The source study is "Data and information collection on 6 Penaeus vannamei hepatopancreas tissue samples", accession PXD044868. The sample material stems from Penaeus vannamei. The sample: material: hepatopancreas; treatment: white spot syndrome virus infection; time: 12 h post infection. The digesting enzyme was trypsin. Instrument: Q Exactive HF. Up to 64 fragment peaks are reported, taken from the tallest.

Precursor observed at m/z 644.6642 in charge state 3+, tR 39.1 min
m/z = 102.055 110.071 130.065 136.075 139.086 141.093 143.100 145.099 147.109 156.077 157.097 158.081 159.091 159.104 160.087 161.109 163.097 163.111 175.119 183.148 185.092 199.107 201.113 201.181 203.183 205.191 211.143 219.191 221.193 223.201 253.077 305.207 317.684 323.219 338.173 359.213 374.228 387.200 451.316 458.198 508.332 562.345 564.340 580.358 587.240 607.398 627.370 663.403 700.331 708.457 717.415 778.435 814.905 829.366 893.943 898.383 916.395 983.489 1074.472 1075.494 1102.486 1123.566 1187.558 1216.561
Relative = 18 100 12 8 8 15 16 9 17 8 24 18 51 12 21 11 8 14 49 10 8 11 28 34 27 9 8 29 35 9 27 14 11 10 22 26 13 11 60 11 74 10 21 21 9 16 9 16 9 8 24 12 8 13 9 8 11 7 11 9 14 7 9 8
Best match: RDADELESWIHEK[+304.2054]
Confidence: 99%
Chemical formula: C77[13C]7H130N23[15N]O28
Theoretical neutral mass: 1930.9692 Da
Bond coverage: 9 of 12
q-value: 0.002
Protein: Spectrin alpha chain (C7M84_018870, A0A3R7LUE4)
Protein positions: 55-67
Species: Penaeus vannamei
Matched peaks: immonium E 102.055; immonium H 110.071; immonium W 159.091; y3^2 359.213; internal SWI 387.200; y1 451.316; b4 458.198; y2-18 562.345; y2 580.358; b5 587.240; b6 700.331; y3 717.415; b7 829.366; b8-18 898.383; b8 916.395; b9 1102.486